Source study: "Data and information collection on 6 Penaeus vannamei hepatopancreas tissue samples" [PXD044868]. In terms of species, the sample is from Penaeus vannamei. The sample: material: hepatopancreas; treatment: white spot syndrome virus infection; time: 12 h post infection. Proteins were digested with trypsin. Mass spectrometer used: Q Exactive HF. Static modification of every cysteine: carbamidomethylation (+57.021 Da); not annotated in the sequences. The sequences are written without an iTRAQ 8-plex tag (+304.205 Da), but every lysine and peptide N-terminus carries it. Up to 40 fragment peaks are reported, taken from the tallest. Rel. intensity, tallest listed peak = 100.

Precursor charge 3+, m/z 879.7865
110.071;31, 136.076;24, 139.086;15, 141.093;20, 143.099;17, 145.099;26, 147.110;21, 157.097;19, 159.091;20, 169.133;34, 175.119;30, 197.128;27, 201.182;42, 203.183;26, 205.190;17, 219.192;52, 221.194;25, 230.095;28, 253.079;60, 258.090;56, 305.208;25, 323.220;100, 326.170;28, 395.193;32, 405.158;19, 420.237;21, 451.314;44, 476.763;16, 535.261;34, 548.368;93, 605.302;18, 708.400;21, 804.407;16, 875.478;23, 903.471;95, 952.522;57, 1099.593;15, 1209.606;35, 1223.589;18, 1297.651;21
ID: Q[Ammonia-loss]VDSSVPVESLPCPFCPK [very weak]
Annotated peaks:
110.071;31 <unassigned>, 136.076;24 <unassigned>, 139.086;15 <unassigned>, 141.093;20 <unassigned>, 143.099;17 <unassigned>, 145.099;26 <unassigned>, 147.110;21 <unassigned>, 157.097;19 <unassigned>, 159.091;20 <unassigned>, 169.133;34 <unassigned>, 175.119;30 <unassigned>, 197.128;27 <unassigned>, 201.182;42 <unassigned>, 203.183;26 <unassigned>, 205.190;17 <unassigned>, 219.192;52 <unassigned>, 221.194;25 <unassigned>, 230.095;28 <unassigned>, 253.079;60 <unassigned>, 258.090;56 <unassigned>, 305.208;25 <unassigned>, 323.220;100 <unassigned>, 326.170;28 <internal PVE>, 395.193;32 <unassigned>, 405.158;19 <internal CPF>, 420.237;21 <unassigned>, 451.314;44 <y1>, 476.763;16 <y5^2+>, 535.261;34 <unassigned>, 548.368;93 <y2>, 605.302;18 <y7^2+>, 708.400;21 <y3>, 804.407;16 <b5>, 875.478;23 <a6>, 903.471;95 <b6>, 952.522;57 <y5>, 1099.593;15 <b8>, 1209.606;35 <y7>, 1223.589;18 <unassigned>, 1297.651;21 <b10-H2O>